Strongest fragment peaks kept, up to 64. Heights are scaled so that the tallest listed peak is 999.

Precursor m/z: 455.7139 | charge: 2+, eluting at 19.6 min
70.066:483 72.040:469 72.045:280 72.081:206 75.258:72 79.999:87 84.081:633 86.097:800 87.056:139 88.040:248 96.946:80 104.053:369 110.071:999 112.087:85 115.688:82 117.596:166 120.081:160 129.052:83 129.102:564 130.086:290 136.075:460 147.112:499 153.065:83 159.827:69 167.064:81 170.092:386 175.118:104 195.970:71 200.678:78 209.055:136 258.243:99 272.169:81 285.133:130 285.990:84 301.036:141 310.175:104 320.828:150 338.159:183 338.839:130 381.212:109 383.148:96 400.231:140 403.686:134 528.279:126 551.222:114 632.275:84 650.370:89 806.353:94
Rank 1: NMHFAYK
Probability: 98%
Molecular formula: C42H59N11O10S; Precursor error: -3.8 ppm; Explained intensity: 44%; Bonds covered: 4 of 6; Protein: Putative NiFe hydrogenase small subunit (hupS, A0A088NA13); Residues: 206-212; Precursor neutral mass: 909.413 Da
Peak identities: 84.08 = imm(K-NH3), 87.06 = a1, 104.05 = imm(M), 110.07 = imm(H), 120.08 = imm(F), 129.10 = y1-H2O, 130.09 = y1-NH3, 136.08 = imm(Y), 147.11 = y1, 310.18 = y2, 381.21 = y3, 383.15 = b3, 528.28 = y4

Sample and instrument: Source species: Nitrospira moscoviensis. Enzyme: trypsin. Instrument | Q Exactive.